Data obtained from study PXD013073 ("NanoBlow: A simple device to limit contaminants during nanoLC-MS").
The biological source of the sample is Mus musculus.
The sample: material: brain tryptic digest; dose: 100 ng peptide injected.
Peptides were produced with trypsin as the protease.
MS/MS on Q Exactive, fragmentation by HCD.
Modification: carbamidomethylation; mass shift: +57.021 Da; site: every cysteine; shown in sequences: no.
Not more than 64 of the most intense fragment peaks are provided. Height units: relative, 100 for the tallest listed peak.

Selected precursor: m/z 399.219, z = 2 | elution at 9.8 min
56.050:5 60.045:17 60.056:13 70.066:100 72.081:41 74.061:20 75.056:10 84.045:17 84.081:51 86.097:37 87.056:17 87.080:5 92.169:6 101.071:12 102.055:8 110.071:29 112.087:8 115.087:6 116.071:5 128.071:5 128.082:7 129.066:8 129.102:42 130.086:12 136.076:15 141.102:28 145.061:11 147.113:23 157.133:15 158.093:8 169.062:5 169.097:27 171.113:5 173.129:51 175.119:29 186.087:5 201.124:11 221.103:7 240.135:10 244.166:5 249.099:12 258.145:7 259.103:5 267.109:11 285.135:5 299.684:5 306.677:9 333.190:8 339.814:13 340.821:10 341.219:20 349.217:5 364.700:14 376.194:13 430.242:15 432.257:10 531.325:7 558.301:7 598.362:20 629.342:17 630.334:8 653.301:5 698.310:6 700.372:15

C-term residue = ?
Arginine [R].

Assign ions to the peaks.
| m/z | ion |
|---|---|
| 175.119 | y1 |
| 333.190 | y3 |
| 430.242 | y4 |
| 558.301 | y5 |
| 629.342 | y6 |
| 700.372 | y7 |
| 169.097 | b2 |
| 240.135 | b3 |
| 158.093 | y1-17 |
| 141.102 | a2 |
| 60.045 | immonium S |
| 70.066 | immonium P |
| 84.045 | immonium Q-17 |
| 101.071 | immonium Q |
| 112.087 | immonium R-17 |

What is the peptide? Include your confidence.
PAAQPSAR
Chance of being right: 99%

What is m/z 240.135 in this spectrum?
At m/z 240.135: b3, corresponding to the first 3 residues (PAA), charge 1+.

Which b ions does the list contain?
b2 and b3.

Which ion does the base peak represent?
The peak at m/z 70.066 is immonium P: the immonium ion of proline.

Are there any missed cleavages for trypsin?
Zero.